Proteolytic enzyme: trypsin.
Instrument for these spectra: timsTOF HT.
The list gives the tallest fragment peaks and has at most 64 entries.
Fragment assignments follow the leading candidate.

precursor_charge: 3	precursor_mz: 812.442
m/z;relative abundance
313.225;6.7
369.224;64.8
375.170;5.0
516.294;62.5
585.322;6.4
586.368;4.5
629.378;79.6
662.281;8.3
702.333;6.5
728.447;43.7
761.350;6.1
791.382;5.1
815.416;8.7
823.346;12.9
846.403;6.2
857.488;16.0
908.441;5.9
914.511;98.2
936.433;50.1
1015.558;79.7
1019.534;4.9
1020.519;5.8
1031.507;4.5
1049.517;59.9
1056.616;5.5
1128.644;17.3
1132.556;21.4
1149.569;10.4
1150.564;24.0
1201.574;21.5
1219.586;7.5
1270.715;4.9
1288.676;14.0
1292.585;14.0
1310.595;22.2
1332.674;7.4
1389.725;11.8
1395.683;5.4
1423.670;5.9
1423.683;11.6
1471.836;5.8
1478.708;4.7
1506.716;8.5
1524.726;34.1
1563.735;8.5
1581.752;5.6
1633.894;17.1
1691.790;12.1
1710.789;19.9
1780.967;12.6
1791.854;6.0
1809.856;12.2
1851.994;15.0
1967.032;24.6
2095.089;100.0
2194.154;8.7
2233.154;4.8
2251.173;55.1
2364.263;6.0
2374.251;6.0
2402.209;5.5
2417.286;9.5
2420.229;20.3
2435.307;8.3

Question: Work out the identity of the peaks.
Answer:
586.368	y5+
1019.534	y18++
1056.616	y9+
1270.715	y11+
1633.894	y14+
1780.967	y15+
1851.994	y16+
1967.032	y17+
2095.089	y19+
2194.154	y20+
2233.154	y21-H2O+
2251.173	y21+
2364.263	y22+
2435.307	precursor+

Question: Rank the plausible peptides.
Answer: ALGVGADAFYSLVDNEKVIIQGR, probability 99%

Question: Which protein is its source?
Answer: T9SS C-terminal target domain-containing protein (D1632_04965, A0A3M7LFJ5), residues 624 to 646.

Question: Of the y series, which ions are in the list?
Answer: y5, y9, y11, y14, y15, y16, y17, y18, y19, y20, y21 and y22.

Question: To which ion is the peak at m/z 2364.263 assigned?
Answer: The ion observed at m/z 2364.263 is y22+. It represents the last 22 residues (LGVGADAFYSLVDNEKVIIQGR), charge 1+.

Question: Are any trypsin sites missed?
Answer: The peptide has 1, after K17.